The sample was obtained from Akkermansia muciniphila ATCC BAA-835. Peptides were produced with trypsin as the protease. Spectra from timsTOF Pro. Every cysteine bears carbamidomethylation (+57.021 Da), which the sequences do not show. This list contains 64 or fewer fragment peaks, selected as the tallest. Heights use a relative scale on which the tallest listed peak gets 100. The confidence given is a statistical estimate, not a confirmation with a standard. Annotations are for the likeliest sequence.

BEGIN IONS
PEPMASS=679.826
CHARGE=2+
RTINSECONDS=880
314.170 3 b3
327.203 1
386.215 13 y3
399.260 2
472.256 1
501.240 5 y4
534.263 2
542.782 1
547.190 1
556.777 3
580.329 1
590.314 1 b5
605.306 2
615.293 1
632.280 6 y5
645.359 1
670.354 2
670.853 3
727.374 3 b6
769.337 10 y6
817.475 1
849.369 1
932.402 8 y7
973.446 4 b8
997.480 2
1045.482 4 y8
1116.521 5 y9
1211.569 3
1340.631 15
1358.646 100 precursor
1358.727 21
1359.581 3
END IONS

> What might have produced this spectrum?
ELALYHMDPNR [confident]

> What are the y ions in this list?
y3, y4, y5, y6, y7, y8 and y9.

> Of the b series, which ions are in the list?
b3, b5, b6 and b8.